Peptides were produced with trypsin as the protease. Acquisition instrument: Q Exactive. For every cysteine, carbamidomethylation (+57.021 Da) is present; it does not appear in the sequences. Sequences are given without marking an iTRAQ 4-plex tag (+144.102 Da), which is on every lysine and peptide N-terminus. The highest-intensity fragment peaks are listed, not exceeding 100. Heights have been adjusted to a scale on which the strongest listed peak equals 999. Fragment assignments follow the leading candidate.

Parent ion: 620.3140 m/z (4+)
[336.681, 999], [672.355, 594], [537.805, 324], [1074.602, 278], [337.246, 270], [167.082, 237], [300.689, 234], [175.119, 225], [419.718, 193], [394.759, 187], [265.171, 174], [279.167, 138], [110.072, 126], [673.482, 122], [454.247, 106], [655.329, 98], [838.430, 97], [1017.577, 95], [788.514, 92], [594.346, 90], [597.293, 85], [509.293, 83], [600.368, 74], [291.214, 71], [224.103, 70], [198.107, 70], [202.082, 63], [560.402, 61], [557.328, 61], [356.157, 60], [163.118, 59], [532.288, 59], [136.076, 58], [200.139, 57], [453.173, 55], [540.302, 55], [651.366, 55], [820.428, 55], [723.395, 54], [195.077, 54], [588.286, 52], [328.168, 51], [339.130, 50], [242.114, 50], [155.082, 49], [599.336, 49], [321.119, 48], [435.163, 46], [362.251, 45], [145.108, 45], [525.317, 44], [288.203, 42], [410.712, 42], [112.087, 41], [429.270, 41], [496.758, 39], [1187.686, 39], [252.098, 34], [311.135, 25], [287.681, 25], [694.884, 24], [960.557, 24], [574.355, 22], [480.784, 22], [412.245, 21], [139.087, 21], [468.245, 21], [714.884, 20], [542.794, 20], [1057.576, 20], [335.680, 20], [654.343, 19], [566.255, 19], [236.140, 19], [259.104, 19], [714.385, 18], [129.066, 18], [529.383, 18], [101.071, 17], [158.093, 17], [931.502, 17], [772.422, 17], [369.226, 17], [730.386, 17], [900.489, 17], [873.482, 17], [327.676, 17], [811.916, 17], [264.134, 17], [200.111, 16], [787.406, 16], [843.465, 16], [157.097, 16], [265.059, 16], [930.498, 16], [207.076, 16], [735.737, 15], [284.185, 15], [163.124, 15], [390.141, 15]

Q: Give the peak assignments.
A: 101.071 (Q immonium); 112.087 (R-17 immonium); 145.108 (cleaved tag); 155.082 (int PG); 158.093 (y1-17); 175.119 (y1); 202.082 (int SN); 224.103 (int PGS-18); 242.114 (int PGS); 259.104 (int GSN); 265.059 (int PS[Phospho]); 279.167 (b3^2); 288.203 (y2); 327.676 (b4-18^2); 328.168 (b4-17^2); 336.681 (b4^2); 337.246 (y4^2); 356.157 (int PGSN); 394.759 (y5^2); 412.245 (b2-17); 419.718 (b6-98^2); 429.270 (b2); 468.245 (b7-98^2); 480.784 (y7^2); 496.758 (b8-98^2); 509.293 (y8^2); 537.805 (y9^2); 540.302 (b3-17); 557.328 (b3); 560.402 (y3); 594.346 (y10^2); 597.293 (b10-98^2); 651.366 (y11^2); 654.343 (b4-18); 655.329 (b4-17); 672.355 (b4); 673.482 (y4); 694.884 (y12^2); 714.385 (y13-18^2); 714.884 (y13-17^2); 723.395 (y13^2); 788.514 (y5); 838.430 (b6-98); 960.557 (y7); 1017.577 (y8); 1057.576 (y9-17); 1074.602 (y9); 1187.686 (y10)

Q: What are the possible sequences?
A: {"RQQDPS[Phospho]PGSNLGGGDDLKLR": "near certain"}

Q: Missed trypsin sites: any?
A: After R1 and K18; 2 in total.

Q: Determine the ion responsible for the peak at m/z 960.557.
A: That peak, m/z 960.557, is y7: the last 7 residues (GDDLKLR), charge 1+.